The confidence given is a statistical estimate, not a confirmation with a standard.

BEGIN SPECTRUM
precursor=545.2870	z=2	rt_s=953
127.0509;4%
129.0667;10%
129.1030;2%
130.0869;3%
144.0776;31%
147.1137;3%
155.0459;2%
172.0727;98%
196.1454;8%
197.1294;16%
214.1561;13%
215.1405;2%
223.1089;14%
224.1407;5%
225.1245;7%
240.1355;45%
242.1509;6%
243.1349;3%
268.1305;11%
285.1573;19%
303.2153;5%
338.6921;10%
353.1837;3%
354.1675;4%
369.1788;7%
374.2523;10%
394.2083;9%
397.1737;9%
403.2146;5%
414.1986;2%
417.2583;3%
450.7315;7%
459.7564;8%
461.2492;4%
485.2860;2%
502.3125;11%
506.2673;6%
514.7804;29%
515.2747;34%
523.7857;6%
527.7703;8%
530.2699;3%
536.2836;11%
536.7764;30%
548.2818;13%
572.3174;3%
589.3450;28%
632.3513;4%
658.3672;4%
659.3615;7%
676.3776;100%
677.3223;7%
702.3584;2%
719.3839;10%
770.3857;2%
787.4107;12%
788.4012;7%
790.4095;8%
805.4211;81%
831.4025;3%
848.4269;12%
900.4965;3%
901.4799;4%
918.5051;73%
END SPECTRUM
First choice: [+43.0058]-QLESSQARK, probability 0.70
Interpreted peaks: y1-H2O 129.10, y1-NH3 130.09, a1 144.08, y1 147.11, b1 172.07, internal-LE-CO 215.14, internal-LE-H2O 225.12, internal-LE 243.13, b2-NH3 268.13, b2 285.16, y2 303.22, y6^2 338.69, y3 374.25, y7-H2O^2 394.21, b3-NH3 397.17, y7^2 403.21, b3 414.20, y8^2 459.76, y4-NH3 485.29, y4 502.31, precursor-H2O^2 536.28, precursor-NH3^2 536.78, y5-NH3 572.32, y5 589.35, y6-H2O 658.37, y6 676.38, y7-H2O 787.41, y7-NH3 788.40, y7 805.42, y8-H2O 900.50, y8-NH3 901.48, y8 918.51

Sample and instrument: The protease here was trypsin. Acquisition details: instrument Orbitrap Exploris 480, fragmentation HCD.